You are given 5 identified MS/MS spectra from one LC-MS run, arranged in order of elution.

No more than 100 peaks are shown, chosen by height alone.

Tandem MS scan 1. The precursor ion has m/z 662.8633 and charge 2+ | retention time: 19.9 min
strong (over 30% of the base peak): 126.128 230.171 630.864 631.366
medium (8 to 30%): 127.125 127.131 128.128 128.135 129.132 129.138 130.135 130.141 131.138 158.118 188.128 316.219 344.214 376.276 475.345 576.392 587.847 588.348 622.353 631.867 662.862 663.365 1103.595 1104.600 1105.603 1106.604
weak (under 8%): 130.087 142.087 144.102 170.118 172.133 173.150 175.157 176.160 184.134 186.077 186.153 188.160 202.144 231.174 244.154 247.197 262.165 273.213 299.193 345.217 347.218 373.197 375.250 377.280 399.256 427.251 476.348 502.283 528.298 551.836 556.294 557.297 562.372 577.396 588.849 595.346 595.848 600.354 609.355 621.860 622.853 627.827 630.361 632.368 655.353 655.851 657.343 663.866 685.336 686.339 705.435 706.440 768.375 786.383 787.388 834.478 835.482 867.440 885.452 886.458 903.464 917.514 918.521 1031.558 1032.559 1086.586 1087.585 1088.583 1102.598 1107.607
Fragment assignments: 376.28 y(1), 475.35 y(2), 576.39 y(3), 705.44 y(4), 834.48 y(5), 344.21 b(1), 917.51 y(6)-CH4SO, 427.25 b(2)-CH4SO, 556.29 b(3)-CH4SO, 685.34 b(4)-CH4SO, 786.38 b(5)-CH4SO, 885.45 b(6)-CH4SO, 316.22 a(1), 630.86 p-CH4SO²⁺, 662.86 p²⁺, 230.17 whole tag, 126.13 tag reporter, 127.13 tag reporter, 127.13 tag reporter, 128.13 tag reporter, 128.14 tag reporter, 129.13 tag reporter, 129.14 tag reporter, 130.14 tag reporter, 130.14 tag reporter, 131.14 tag reporter, 231.17 whole tag 13C, 345.22 b(1) 13C, 377.28 y(1) 13C, 476.35 y(2) 13C, 557.30 b(3)-CH4SO 13C, 577.40 y(3) 13C, 631.37 p-CH4SO²⁺ 13C, 631.87 p-CH4SO²⁺ 13C2, 632.37 p-CH4SO²⁺ 13C3, 663.37 p²⁺ 13C, 663.87 p²⁺ 13C2, 686.34 b(4)-CH4SO 13C, 706.44 y(4) 13C, 787.39 b(5)-CH4SO 13C, 835.48 y(5) 13C, 886.46 b(6)-CH4SO 13C, 918.52 y(6)-CH4SO 13C
Assignment: (tmt)-NM(ox)EQ(deam)TVK(tmt) - 99%
Modifications: a TMT 6/10/11-plex tag on the N-terminus, oxidation on M2, deamidation on Q4 and a TMT 6/10/11-plex tag on K7
Theoretical neutral mass: 1323.7110 Da
Precursor mass error: +0.8 ppm
Neutral mass: 1323.712 Da

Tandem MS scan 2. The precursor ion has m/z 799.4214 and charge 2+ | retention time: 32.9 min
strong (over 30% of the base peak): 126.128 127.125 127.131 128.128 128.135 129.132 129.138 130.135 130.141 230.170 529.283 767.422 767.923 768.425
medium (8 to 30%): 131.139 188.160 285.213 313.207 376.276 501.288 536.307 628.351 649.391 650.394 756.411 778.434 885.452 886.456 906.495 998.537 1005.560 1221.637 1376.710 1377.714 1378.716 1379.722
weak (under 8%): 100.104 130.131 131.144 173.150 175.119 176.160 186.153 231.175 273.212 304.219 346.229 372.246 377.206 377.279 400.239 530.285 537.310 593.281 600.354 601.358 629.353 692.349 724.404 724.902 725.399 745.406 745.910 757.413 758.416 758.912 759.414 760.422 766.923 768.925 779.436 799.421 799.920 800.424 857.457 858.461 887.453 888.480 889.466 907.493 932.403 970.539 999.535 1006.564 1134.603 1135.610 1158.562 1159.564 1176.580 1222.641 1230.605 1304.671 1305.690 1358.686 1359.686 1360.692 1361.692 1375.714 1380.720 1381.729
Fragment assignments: 376.28 y(1), 536.31 y(2), 649.39 y(3), 778.43 y(4), 906.50 y(5), 1005.56 y(6), 1134.60 y(7), 1221.64 y(8), 377.21 b(1), 593.28 b(3), 692.35 b(4), 760.42 y(4)-H2O, 888.48 y(5)-H2O, 889.47 y(5)-NH3, 400.24 b(2)-CH4SO, 529.28 b(3)-CH4SO, 628.35 b(4)-CH4SO, 756.41 b(5)-CH4SO, 885.45 b(6)-CH4SO, 998.54 b(7)-CH4SO, 1158.56 b(8)-CH4SO, 767.42 p-CH4SO²⁺, 799.42 p²⁺, 230.17 whole tag, 126.13 tag reporter, 127.13 tag reporter, 127.13 tag reporter, 128.13 tag reporter, 128.14 tag reporter, 129.13 tag reporter, 129.14 tag reporter, 130.13 tag reporter, 130.14 tag reporter, 130.14 tag reporter, 131.14 tag reporter, 131.14 tag reporter, 231.18 whole tag 13C, 377.28 y(1) 13C, 530.29 b(3)-CH4SO 13C, 537.31 y(2) 13C, 629.35 b(4)-CH4SO 13C, 650.39 y(3) 13C, 757.41 b(5)-CH4SO 13C, 758.42 b(5)-CH4SO 13C2, 759.41 b(5)-CH4SO 13C3, 767.92 p-CH4SO²⁺ 13C, 768.43 p-CH4SO²⁺ 13C2, 768.93 p-CH4SO²⁺ 13C3, 779.44 y(4) 13C, 799.92 p²⁺ 13C, 800.42 p²⁺ 13C2, 886.46 b(6)-CH4SO 13C, 887.45 b(6)-CH4SO 13C2, 907.49 y(5) 13C, 999.54 b(7)-CH4SO 13C, 1006.56 y(6) 13C, 1135.61 y(7) 13C, 1159.56 b(8)-CH4SO 13C, 1222.64 y(8) 13C
Assignment: (tmt)-M(ox)SEVQELC(cam)K(tmt) - 99%
Modifications: a TMT 6/10/11-plex tag on the N-terminus, oxidation on M1, carbamidomethylation on C8 and a TMT 6/10/11-plex tag on K9
Theoretical neutral mass: 1596.8257 Da
Precursor mass error: +1.6 ppm
Protein match: Troponin I, fast skeletal muscle (Tnni2, P13412)
Neutral mass: 1596.828 Da

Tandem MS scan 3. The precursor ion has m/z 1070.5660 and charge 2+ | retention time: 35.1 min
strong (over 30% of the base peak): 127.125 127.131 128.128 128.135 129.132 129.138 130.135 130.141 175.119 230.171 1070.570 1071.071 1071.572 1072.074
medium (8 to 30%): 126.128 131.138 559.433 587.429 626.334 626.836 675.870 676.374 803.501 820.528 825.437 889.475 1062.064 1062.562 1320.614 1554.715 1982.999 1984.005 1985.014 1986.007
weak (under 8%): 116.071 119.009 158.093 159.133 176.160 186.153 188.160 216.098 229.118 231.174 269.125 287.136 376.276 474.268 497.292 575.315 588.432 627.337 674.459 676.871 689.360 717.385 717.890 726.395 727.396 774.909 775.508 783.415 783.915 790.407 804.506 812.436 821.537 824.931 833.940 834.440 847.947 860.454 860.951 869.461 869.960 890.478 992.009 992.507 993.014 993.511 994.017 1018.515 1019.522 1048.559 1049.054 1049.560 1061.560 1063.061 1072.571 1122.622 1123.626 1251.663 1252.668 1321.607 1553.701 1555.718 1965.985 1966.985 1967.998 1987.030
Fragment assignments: 175.12 y(1), 474.27 y(4), 575.32 y(5), 689.36 y(6), 790.41 y(7), 889.48 y(8), 1018.52 y(9), 1553.70 y(13), 587.43 b(1), 674.46 b(2), 803.50 b(3), 1122.62 b(5), 1251.66 b(6), 675.87 b(7)²⁺, 726.40 b(8)²⁺, 783.42 b(9)²⁺, 833.94 b(10)²⁺, 869.46 b(11)²⁺, 158.09 y(1)-NH3, 287.14 y(2)-NH3, 1320.61 y(11)-NH3, 717.39 b(8)-H2O²⁺, 774.91 b(9)-NH3²⁺, 824.93 b(10)-H2O²⁺, 860.45 b(11)-H2O²⁺, 860.95 b(11)-NH3²⁺, 559.43 a(1), 775.51 a(3), 1061.56 p-H2O²⁺, 1062.06 p-NH3²⁺, 1070.57 p²⁺, 216.10 int TN, 229.12 int EV, 230.17 whole tag, 126.13 tag reporter, 127.13 tag reporter, 127.13 tag reporter, 128.13 tag reporter, 128.14 tag reporter, 129.13 tag reporter, 129.14 tag reporter, 130.14 tag reporter, 130.14 tag reporter, 131.14 tag reporter, 231.17 whole tag 13C, 588.43 b(1) 13C, 676.37 b(7)²⁺ 13C, 676.87 b(7)²⁺ 13C2, 717.89 b(8)-H2O²⁺ 13C, 783.92 b(9)²⁺ 13C, 804.51 b(3) 13C, 825.44 b(10)-H2O²⁺ 13C, 834.44 b(10)²⁺ 13C, 869.96 b(11)²⁺ 13C, 890.48 y(8) 13C, 1019.52 y(9) 13C, 1062.56 p-NH3²⁺ 13C, 1063.06 p-NH3²⁺ 13C2, 1071.07 p²⁺ 13C, 1071.57 p²⁺ 13C2, 1072.07 p²⁺ 13C3, 1252.67 b(6) 13C, 1321.61 y(11)-NH3 13C, 1554.72 y(13) 13C, 1555.72 y(13) 13C2
Assignment: (tmt)-K(tmt)SEW(kyn)EEVTNTAVER - 90%
Modifications: a TMT 6/10/11-plex tag on the N-terminus, a TMT 6/10/11-plex tag on K1 and oxidation to kynurenine on W4
Theoretical neutral mass: 2139.1214 Da
Precursor mass error: -1.8 ppm
Protein match: Titin (Ttn, A2ASS6)
Neutral mass: 2139.117 Da

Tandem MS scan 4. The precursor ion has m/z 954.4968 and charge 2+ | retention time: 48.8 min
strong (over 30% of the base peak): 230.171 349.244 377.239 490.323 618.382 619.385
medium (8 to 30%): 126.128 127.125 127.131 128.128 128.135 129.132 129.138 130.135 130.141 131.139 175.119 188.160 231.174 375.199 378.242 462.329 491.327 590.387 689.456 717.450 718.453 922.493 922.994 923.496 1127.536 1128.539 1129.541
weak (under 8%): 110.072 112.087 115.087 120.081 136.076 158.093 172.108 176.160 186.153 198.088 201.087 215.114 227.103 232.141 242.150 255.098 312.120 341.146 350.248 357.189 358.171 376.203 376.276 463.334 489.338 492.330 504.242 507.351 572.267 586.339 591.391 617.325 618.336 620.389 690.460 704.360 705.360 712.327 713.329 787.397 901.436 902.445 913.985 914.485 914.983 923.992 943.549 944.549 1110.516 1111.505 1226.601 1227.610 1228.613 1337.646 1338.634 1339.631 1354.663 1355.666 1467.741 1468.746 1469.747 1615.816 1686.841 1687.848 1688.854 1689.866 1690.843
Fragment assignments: 175.12 y(1), 232.14 y(2), 375.20 y(3), 504.24 y(4), 617.33 y(5), 704.36 y(6), 377.24 b(1), 490.32 b(2), 618.38 b(3), 717.45 b(4), 943.55 b(6), 158.09 y(1)-NH3, 215.11 y(2)-NH3, 357.19 y(3)-H2O, 358.17 y(3)-NH3, 787.40 y(7)-CH4SO, 901.44 y(8)-CH4SO, 1127.54 y(10)-CH4SO, 1226.60 y(11)-CH4SO, 1354.66 y(12)-CH4SO, 1467.74 y(13)-CH4SO, 349.24 a(1), 462.33 a(2), 590.39 a(3), 689.46 a(4), 922.49 p-CH4SO²⁺, 201.09 int E(me)G, 227.10 int PE, 242.15 int IQ, 341.15 int PEN, 112.09 imm(R-NH3), 120.08 imm(F), 230.17 whole tag, 126.13 tag reporter, 127.13 tag reporter, 127.13 tag reporter, 128.13 tag reporter, 128.14 tag reporter, 129.13 tag reporter, 129.14 tag reporter, 130.14 tag reporter, 130.14 tag reporter, 131.14 tag reporter, 231.17 whole tag 13C, 350.25 a(1) 13C, 376.20 y(3) 13C, 378.24 b(1) 13C, 463.33 a(2) 13C, 491.33 b(2) 13C, 492.33 b(2) 13C2, 591.39 a(3) 13C, 619.39 b(3) 13C, 620.39 b(3) 13C2, 690.46 a(4) 13C, 705.36 y(6) 13C, 718.45 b(4) 13C, 902.45 y(8)-CH4SO 13C, 922.99 p-CH4SO²⁺ 13C, 923.50 p-CH4SO²⁺ 13C2, 923.99 p-CH4SO²⁺ 13C3, 944.55 b(6) 13C, 1128.54 y(10)-CH4SO 13C, 1129.54 y(10)-CH4SO 13C2, 1227.61 y(11)-CH4SO 13C, 1228.61 y(11)-CH4SO 13C2, 1355.67 y(12)-CH4SO 13C, 1468.75 y(13)-CH4SO 13C, 1469.75 y(13)-CH4SO 13C2
Assignment: (tmt)-FIQVPENM(ox)SIEE(me)GR - 90%
Modifications: a TMT 6/10/11-plex tag on the N-terminus, oxidation on M8 and methylation on E12
Theoretical neutral mass: 1906.9662 Da
Precursor mass error: +6.8 ppm
Protein match: Myotilin (Myot, Q9JIF9)
Neutral mass: 1906.979 Da

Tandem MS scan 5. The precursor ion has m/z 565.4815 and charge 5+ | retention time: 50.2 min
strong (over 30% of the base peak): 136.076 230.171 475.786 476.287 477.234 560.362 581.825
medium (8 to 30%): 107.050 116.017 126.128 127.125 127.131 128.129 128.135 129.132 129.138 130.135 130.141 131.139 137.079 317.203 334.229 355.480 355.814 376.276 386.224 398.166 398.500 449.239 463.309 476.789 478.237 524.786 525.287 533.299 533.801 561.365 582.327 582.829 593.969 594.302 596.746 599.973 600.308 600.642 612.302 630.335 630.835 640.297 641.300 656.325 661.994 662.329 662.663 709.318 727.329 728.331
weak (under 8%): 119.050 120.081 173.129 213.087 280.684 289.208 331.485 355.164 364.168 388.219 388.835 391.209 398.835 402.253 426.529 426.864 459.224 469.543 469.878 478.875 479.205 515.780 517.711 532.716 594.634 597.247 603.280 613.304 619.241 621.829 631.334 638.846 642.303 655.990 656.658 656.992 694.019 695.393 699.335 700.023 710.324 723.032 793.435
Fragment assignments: 376.28 y(1), 463.31 y(2), 560.36 y(3), 280.68 y(3)²⁺, 402.25 y(5)²⁺, 475.79 y(6)²⁺, 533.30 y(7)²⁺, 581.83 y(8)²⁺, 388.22 y(8)³⁺, 638.85 y(9)²⁺, 695.39 y(10)²⁺, 661.99 y(15)³⁺, 317.20 b(1), 477.23 b(2), 640.30 b(3), 727.33 b(4), 524.79 y(7)-NH3²⁺, 630.34 y(9)-NH3²⁺, 459.22 b(2)-H2O, 709.32 b(4)-H2O, 289.21 a(1), 449.24 a(2), 612.30 a(3), 699.34 a(4), 213.09 int PD, 391.21 int FSR, 120.08 imm(F), 136.08 imm(Y), 230.17 whole tag, 126.13 tag reporter, 127.13 tag reporter, 127.13 tag reporter, 128.13 tag reporter, 128.14 tag reporter, 129.13 tag reporter, 129.14 tag reporter, 130.14 tag reporter, 130.14 tag reporter, 131.14 tag reporter, 137.08 imm(Y) 13C, 476.29 y(6)²⁺ 13C, 476.79 y(6)²⁺ 13C2, 478.24 b(2) 13C, 525.29 y(7)-NH3²⁺ 13C, 533.80 y(7)²⁺ 13C, 561.37 y(3) 13C, 582.33 y(8)²⁺ 13C, 582.83 y(8)²⁺ 13C2, 613.30 a(3) 13C, 630.84 y(9)-NH3²⁺ 13C, 631.33 y(9)-NH3²⁺ 13C2, 641.30 b(3) 13C, 642.30 b(3) 13C2, 662.33 y(15)³⁺ 13C, 662.66 y(15)³⁺ 13C2, 710.32 b(4)-H2O 13C, 728.33 b(4) 13C
Assignment: (tmt)-SC(cam)YSLADQLELNPDFSRPSK(tmt) + a calcium ion in place of two protons (+37.947 Da) (site open) - 90%
Protein match: Glycogen debranching enzyme (Agl, F8VPN4)
Neutral mass: 2822.371 Da

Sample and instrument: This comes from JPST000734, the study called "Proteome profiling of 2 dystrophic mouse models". The sample material stems from Mus musculus. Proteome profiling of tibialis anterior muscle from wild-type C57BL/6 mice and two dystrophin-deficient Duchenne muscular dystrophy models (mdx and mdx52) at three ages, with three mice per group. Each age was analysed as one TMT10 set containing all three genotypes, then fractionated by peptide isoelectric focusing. Protein cleavage by trypsin. Mass spectrometer: Q Exactive. Fragmentation method: HCD.